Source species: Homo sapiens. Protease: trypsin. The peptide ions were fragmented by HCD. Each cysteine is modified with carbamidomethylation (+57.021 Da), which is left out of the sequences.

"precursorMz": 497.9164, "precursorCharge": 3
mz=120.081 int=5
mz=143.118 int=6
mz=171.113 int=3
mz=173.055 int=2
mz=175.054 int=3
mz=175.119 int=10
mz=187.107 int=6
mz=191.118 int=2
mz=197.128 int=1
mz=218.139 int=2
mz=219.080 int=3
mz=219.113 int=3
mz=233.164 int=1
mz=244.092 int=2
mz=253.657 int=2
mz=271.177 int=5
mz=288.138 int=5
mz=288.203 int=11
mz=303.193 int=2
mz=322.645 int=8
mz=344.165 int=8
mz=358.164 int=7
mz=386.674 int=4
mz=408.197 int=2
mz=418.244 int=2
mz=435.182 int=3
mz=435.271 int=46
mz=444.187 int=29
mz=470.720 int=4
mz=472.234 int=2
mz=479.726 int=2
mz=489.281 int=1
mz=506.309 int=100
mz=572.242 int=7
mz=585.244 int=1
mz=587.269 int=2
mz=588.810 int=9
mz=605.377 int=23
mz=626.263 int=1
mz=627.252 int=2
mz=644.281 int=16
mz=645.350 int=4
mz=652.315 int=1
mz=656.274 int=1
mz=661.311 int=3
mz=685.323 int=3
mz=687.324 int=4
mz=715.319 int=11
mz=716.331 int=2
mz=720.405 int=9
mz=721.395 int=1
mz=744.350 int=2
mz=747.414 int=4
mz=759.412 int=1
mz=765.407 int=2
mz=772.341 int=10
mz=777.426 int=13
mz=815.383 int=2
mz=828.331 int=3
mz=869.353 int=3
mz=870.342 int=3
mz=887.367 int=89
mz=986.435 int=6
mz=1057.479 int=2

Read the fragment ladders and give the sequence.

Converting the precursor at m/z 497.9164 (3+) to neutral mass gives 1490.727 Da.

y series, read from the C-terminus, starting from water plus a proton (19.018):
y1 175.119: +156.101 = R
y2 288.203: +113.084 = L/I
y3 435.271: +147.068 = F
y4 506.309: +71.038 = A
y5 605.377: +99.068 = V
y6 720.405: +115.028 = D
y7 777.426: +57.021 = G
Gap between the last y ion and the whole peptide (MH+): 714.31 = residues not identified by this step

b ladder from the N-terminus, baseline proton = 1.007:
b? 472.234: +471.227 = residues not identified by this step
b? 644.281: +172.047 = a gap that could be D + G
b? 715.319: +71.038 = A
b? 772.341: +57.022 = G
b? 887.367: +115.026 = D
b? 986.435: +99.068 = V
b? 1057.479: +71.044 = A
(MH+ - H2O) less the final b ion: 416.25 = residues not identified by this step

The steps fix (471.227 Da)(172.047 Da)AGDVAFLR, where a mass stands for residues that they leave open. Leu and Ile weigh the same, so both are written L.

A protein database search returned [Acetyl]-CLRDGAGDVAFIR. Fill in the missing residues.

471.227 Da is [Acetyl]-C[Carbamidomethyl]LR, whose residues add up to 471.226.
172.047 Da is DG, whose residues add up to 172.048.
Calculated mass 1490.730 Da; observed 1490.727 Da.

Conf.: 0.99
Ions assigned: 175.119 is y1 +R, 288.203 is y2 +I, 435.271 is y3 +F, 218.139 is y3++, 506.309 is y4 +A, 253.657 is y4++, 605.377 is y5 +V, 303.193 is y5++, 720.405 is y6 +D, 777.426 is y7 +G, 588.810 is y11++, 645.350 is y12++ +L, 472.234 is b3 +[Acetyl]-CLR, 644.281 is b5 +DG, 322.645 is b5++, 715.319 is b6 +A, 358.164 is b6++, 772.341 is b7 +G, 386.674 is b7++, 887.367 is b8 +D, 444.187 is b8++, 986.435 is b9 +V, 1057.479 is b10 +A, 271.177 is y2-NH3, 418.244 is y3-NH3, 489.281 is y4-NH3, 759.412 is y7-H2O, 627.252 is b5-NH3, 869.353 is b8-H2O, 870.342 is b8-NH3, 435.182 is b8-H2O++, 175.054 is a1, 288.138 is a2, 687.324 is a6, 744.350 is a7, 143.118 is internal VA-CO, 171.113 is internal VA, 173.055 is internal DG, 191.118 is internal AF-CO, 219.113 is internal AF, 244.092 is internal DGA, 120.081 is Imm-F